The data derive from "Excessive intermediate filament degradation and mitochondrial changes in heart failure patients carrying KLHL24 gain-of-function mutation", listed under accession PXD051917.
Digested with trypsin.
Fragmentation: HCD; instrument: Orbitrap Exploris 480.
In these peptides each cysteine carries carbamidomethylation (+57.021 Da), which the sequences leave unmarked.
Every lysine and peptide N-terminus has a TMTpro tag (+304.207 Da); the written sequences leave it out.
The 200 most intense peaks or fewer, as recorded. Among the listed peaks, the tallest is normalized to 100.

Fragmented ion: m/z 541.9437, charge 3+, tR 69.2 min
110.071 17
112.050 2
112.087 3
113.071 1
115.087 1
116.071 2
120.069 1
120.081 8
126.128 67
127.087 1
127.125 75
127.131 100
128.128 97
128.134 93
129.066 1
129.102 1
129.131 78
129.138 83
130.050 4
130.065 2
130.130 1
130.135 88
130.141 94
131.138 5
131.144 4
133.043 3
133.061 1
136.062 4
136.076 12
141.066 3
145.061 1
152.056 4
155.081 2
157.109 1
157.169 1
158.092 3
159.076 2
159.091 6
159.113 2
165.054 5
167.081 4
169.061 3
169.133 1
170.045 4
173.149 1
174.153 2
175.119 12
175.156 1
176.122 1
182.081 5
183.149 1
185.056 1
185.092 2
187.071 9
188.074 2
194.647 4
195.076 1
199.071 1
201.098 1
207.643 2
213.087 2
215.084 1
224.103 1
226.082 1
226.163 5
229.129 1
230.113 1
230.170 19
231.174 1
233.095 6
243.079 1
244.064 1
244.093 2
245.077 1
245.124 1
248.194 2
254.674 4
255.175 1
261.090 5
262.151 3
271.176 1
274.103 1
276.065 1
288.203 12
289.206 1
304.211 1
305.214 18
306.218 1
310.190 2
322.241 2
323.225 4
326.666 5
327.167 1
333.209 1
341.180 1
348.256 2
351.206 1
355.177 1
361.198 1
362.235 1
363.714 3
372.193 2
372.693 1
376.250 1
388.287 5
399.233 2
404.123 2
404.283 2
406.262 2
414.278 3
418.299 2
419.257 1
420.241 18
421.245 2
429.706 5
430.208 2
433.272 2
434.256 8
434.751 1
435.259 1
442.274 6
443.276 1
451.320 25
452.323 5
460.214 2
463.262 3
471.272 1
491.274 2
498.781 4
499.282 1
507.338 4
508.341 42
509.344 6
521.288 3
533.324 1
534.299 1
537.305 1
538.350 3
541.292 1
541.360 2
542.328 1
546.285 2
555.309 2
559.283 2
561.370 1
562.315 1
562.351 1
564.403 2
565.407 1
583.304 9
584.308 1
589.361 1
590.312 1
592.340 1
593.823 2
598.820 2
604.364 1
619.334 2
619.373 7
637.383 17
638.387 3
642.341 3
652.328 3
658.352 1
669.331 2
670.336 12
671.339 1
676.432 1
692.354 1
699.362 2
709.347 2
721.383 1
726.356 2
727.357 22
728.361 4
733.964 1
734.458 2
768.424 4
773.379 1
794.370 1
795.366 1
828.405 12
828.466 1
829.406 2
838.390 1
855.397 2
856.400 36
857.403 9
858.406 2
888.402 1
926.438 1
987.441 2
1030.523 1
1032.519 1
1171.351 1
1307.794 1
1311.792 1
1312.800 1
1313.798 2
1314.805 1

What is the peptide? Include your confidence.
#1 DYSGEMEGK: 99%

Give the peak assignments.
126.13: reporter ion, 127.13: reporter ion, 127.13: reporter ion, 128.13: reporter ion, 128.13: reporter ion, 129.13: reporter ion, 129.14: reporter ion, 130.13: reporter ion, 130.14: reporter ion, 130.14: reporter ion, 131.14: reporter ion, 131.14: reporter ion, 136.08: imm Y, 145.06: int(SG), 159.08: int(GE-CO), 169.06: int(GE-H2O), 187.07: int(GE), 188.07: int(GE) iso1, 226.16: y1^2, 233.10: int(EM-CO), 243.08: int(EM-H2O), 254.67: y2^2, 255.18: y2^2 iso1, 261.09: int(EM), 274.10: int(SGE), 305.21: intact tag, 306.22: intact tag iso1, 310.19: y3-H2O^2, 420.24: b1, 421.25: b1 iso1, 451.32: y1, 452.32: y1 iso1, 508.34: y2, 509.34: y2 iso1, 555.31: a2, 583.30: b2, 584.31: b2 iso1, 619.37: y3-H2O, 637.38: y3, 638.39: y3 iso1, 642.34: a3, 652.33: b3-H2O, 670.34: b3, 671.34: b3 iso1, 699.36: a4, 709.35: b4-H2O, 727.36: b4, 728.36: b4 iso1, 768.42: y4, 828.41: a5, 829.41: a5 iso1, 838.39: b5-H2O, 856.40: b5, 857.40: b5 iso1, 858.41: b5 iso2, 987.44: b6

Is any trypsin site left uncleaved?
None.

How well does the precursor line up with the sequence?
Calculation gives m/z 541.9442, hence an error of -0.9 ppm.

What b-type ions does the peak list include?
b1, b2, b3, b4, b5 and b6.

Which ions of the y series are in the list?
y1, y2, y3 and y4.